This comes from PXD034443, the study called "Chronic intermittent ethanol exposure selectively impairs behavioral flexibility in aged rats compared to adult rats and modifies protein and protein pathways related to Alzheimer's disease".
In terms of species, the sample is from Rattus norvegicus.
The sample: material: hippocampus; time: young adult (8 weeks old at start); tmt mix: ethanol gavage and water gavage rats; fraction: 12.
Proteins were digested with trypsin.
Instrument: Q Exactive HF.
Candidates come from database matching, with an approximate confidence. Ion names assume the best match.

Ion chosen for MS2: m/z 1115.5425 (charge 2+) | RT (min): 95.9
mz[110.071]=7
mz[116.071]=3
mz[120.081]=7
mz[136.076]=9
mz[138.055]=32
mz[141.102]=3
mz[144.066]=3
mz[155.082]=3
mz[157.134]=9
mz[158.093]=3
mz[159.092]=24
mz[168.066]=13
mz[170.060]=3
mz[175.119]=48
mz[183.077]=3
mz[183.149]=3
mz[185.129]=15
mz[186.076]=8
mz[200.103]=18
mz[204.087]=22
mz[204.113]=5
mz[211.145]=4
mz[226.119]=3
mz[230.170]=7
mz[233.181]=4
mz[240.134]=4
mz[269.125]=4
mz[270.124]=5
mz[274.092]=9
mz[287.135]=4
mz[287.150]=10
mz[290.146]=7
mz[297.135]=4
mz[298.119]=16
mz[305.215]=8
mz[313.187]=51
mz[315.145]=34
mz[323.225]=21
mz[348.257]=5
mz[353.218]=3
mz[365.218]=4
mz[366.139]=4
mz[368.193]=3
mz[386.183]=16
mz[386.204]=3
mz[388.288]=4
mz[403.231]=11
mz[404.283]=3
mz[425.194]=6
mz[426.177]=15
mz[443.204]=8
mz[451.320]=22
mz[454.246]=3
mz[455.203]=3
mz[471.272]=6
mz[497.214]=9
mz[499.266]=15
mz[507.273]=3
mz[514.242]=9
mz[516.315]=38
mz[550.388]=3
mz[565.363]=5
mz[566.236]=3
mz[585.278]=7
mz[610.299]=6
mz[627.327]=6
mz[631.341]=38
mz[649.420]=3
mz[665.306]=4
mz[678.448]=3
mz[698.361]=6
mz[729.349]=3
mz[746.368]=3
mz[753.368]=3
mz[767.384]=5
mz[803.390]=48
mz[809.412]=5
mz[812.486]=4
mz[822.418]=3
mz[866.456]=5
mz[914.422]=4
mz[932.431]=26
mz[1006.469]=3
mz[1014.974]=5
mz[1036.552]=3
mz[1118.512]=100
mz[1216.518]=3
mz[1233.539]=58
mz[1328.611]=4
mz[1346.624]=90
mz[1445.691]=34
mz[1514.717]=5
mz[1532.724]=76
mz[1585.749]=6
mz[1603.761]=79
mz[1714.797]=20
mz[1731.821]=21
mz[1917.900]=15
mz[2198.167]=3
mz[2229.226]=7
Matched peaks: y1 = 175.119, y2 = 290.146, y3 = 403.231, y4 = 516.315, y5 = 631.341, y6 = 746.368, y7 = 803.390, y8 = 932.431, y9 = 1118.512, y10 = 1233.539, y11 = 1346.624, y12 = 1445.691, y13 = 1532.724, y14 = 1603.761, y15 = 1731.821, y16 = 1917.900, b2 = 185.129, b3 = 313.187, b4 = 499.266, b5 = 627.327, b6 = 698.361, y1-NH3 = 158.093, y3-NH3 = 386.204, y6-NH3 = 729.349, y8-H2O = 914.422, y10-NH3 = 1216.518, y11-H2O = 1328.611, y11-NH3 2+ = 665.306, y13-H2O = 1514.717, y14-H2O = 1585.749, y17-NH3 2+ = 1014.974, b5-NH3 = 610.299, b7-H2O = 767.384, b8-H2O = 866.456, a2 = 157.134, a4 = 471.272, AQ internal = 200.103, QAS-H2O internal = 269.125, QAS internal = 287.135, QW-CO internal = 287.150, QW internal = 315.145, AQW internal = 386.183, QWQ internal = 443.204, AQWQ internal = 514.242, immonium W = 159.092
Call: IAQWQASVLDWEGDDILDR, probability 99%
Formula: C99H148N26O33
Calculated monoisotopic mass: 2229.0702 Da
Mass error: +0.1 ppm
Explained intensity: 73%
Source protein: Rho guanine nucleotide exchange factor 9 (Arhgef9, Q9QX73)
Residues: 304-322
Taxon: Rattus norvegicus
Measured neutral mass: 2229.070 Da
Order not fixed by the main ion series: I1-A2